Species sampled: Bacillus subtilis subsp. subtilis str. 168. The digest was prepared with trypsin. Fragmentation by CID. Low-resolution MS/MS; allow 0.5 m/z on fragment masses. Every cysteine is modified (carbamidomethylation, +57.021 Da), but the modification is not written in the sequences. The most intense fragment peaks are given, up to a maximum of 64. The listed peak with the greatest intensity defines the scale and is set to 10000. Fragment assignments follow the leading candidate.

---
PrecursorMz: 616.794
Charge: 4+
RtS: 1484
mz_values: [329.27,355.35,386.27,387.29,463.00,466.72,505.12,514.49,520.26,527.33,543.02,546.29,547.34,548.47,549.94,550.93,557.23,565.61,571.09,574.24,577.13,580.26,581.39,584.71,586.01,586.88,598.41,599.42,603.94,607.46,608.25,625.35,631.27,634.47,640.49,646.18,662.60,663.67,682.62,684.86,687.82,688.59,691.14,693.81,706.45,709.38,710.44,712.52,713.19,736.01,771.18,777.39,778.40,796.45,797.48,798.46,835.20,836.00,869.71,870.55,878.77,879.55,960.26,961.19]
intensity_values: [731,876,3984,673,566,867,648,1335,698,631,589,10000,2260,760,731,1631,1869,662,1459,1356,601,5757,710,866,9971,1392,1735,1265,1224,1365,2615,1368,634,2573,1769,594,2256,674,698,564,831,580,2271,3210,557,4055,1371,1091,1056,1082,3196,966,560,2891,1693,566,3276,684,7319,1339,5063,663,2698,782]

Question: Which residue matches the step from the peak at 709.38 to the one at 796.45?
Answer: Peak-to-peak difference 87.07; matches serine (S), residue mass 87.03.

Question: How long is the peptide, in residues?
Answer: Its length is 22 residues.

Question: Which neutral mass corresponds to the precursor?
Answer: Evaluating 4 × (m/z − 1.00728) gives 2463.147 Da.

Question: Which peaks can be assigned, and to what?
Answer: [(329.27, "y3 +PGR"), (386.27, "y4 +G"), (546.29, "y5 +C"), (709.38, "y6 +Y"), (355.35, "y6²⁺"), (796.45, "y7 +S"), (662.60, "b12²⁺"), (691.14, "b13²⁺ +G"), (771.18, "b14²⁺ +C"), (835.20, "b15²⁺ +Q"), (878.77, "b16²⁺ +S"), (586.01, "b16³⁺"), (960.26, "b17²⁺ +Y"), (693.81, "b18³⁺ +C"), (603.94, "b11-H2O²⁺"), (869.71, "b16-H2O²⁺"), (387.29, "y4 iso1"), (547.34, "y5 iso1"), (710.44, "y6 iso1")]

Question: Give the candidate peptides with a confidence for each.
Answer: LKEVDPDAKVEVGCQSYCGPGR (confidence 0.99)

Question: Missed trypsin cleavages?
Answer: Total missed: 2 (after K2 and K9).

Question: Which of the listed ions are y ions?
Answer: y3, y4, y5, y6 and y7.

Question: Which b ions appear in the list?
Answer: b12, b13, b14, b15, b16, b17 and b18.

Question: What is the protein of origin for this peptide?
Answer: UPF0741 protein YwzC (ywzC, O32280), residues 23 to 44.